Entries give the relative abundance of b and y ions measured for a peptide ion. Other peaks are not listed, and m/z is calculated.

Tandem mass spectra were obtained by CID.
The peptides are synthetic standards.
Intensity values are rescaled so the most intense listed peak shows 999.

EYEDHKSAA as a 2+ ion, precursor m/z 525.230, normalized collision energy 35
161.092 50 y2
188.613 10 y4^2
248.124 80 y3
257.143 30 y5^2
293.113 30 b2
314.656 70 y6^2
337.624 20 b5^2
376.219 200 y4
379.177 100 y7^2
401.672 10 b6^2
422.156 60 b3
460.709 180 y8^2
480.707 999 b8^2
513.278 140 y5
537.183 20 b4
628.305 240 y6
674.242 70 b5
757.348 280 y7
802.337 110 b6
889.369 20 b7
960.406 20 b8

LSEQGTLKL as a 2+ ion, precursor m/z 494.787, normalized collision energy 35
201.123 125 b2
260.197 166 y2
373.281 166 y3
394.729 83 y7^2
429.240 999 b8^2
438.245 458 y8^2
458.225 208 b4
474.329 83 y4
531.350 125 y5
616.294 83 b6
659.409 125 y6
729.378 333 b7
788.451 250 y7
857.473 208 b8
875.483 166 y8

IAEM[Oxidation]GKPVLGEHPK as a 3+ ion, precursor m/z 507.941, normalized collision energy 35
185.128 90 b2
244.166 60 y2
284.148 10 y5^2
314.171 30 b3
323.665 20 b6^2
340.690 50 y6^2
372.191 20 b7^2
381.224 20 y3
421.726 90 b8^2
438.751 180 y8^2
461.206 60 b4
478.268 120 b9^2
531.309 100 y10^2
567.289 280 y5
604.826 240 y11^2
639.829 110 b12^2
646.323 70 b6
669.348 999 y12^2
680.373 170 y6
704.866 509 y13^2
779.441 10 y7
842.444 50 b8
876.494 60 y8

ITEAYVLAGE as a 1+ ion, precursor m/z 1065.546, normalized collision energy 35
488.271 20 y5
578.282 40 b5
651.335 30 y6
677.350 290 b6
790.435 320 b7
851.415 20 y8
861.472 999 b8
918.493 450 b9

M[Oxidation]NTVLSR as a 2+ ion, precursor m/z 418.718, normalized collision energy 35
175.119 80 y1
262.151 999 y2
345.201 80 y6^2
363.133 280 b3
375.235 649 y3
462.202 110 b4
474.303 519 y4
575.351 659 y5
662.318 20 b6
689.394 80 y6

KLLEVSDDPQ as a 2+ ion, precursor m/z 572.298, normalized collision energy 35
242.186 21 b2
244.129 458 y2
355.270 83 b3
359.156 104 y3
450.737 999 b8^2
474.183 42 y4
484.313 146 b4
499.264 291 b9^2
561.215 541 y5
583.381 645 b5
660.284 166 y6
670.413 62 b6
785.440 104 b7
789.326 83 y7
900.467 500 b8
902.410 83 y8
997.520 83 b9
1015.494 21 y9

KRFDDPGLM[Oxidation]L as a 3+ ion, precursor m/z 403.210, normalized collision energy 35
132.102 50 y1
279.137 20 y2
331.666 20 b5^2
465.246 110 b8^2
538.763 999 b9^2

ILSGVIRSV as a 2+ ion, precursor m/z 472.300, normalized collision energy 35
205.118 50 y2
227.175 380 b2
314.207 90 b3
359.216 50 y7^2
361.219 80 y3
370.245 20 b7^2
371.229 30 b4
413.761 140 b8^2
415.758 30 y8^2
573.372 40 y5
583.381 50 b6
630.393 110 y6
717.425 999 y7
739.482 90 b7
826.515 40 b8
830.509 40 y8

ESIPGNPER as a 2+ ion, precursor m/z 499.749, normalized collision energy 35
175.119 20 y1
217.082 20 b2
330.166 120 b3
335.169 979 y6^2
391.711 80 y7^2
401.214 290 y3
515.257 20 y4
572.279 60 y5
598.283 10 b6
669.331 999 y6
782.416 20 y7

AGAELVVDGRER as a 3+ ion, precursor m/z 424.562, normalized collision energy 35
129.066 60 b2
175.119 10 y1
200.103 60 b3
259.146 230 y4^2
304.162 10 y2
316.659 60 y5^2
329.146 100 b4
366.193 220 y6^2
415.728 400 y7^2
442.230 70 b5
472.270 999 y8^2
517.284 30 y4
536.791 549 y9^2
541.298 50 b6
549.283 20 b11^2
572.309 689 y10^2
600.820 490 y11^2
640.366 10 b7
755.393 30 b8

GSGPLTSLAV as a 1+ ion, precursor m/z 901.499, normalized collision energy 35
412.219 28 b5
490.287 111 y5
513.267 222 b6
600.299 111 b7
700.424 194 y7
713.383 805 b8
757.445 333 y8
784.420 999 b9

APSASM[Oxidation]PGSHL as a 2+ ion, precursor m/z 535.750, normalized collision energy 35
169.097 60 b2
256.129 100 b3
269.161 50 y2
327.166 80 b4
356.193 20 y3
372.671 50 y7^2
408.189 10 y8^2
413.214 40 y4
414.198 60 b5
451.705 120 y9^2
470.203 450 b10^2
500.232 999 y10^2
510.267 699 y5
561.234 200 b6
657.302 140 y6
658.286 40 b7
715.308 20 b8
744.334 320 y7
802.340 30 b9
815.372 130 y8
902.404 390 y9
939.399 10 b10

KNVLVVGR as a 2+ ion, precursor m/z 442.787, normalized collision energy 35
175.119 160 y1
228.152 10 b4^2
232.140 60 y2
243.145 80 b2
272.184 70 y5^2
321.719 20 y6^2
327.221 50 b6^2
331.209 180 y3
342.214 180 b3
355.732 30 b7^2
378.740 40 y7^2
430.277 480 y4
455.298 70 b4
543.361 529 y5
554.366 100 b5
642.430 430 y6
653.434 50 b6
710.456 40 b7
756.473 999 y7

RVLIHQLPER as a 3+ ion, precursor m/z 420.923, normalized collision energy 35
175.119 120 y1
185.134 10 b3^2
201.111 170 y3^2
241.676 20 b4^2
304.162 40 y2
310.206 280 b5^2
321.682 20 y5^2
369.261 90 b3
374.235 999 b6^2
390.212 160 y6^2
401.214 759 y3
430.777 210 b7^2
479.303 20 b8^2
482.345 529 b4
503.296 30 y8^2
514.298 509 y4
543.825 150 b9^2
552.830 30 y9^2
619.404 480 b5
642.357 430 y5
747.462 20 b6
779.416 10 y6
860.547 30 b7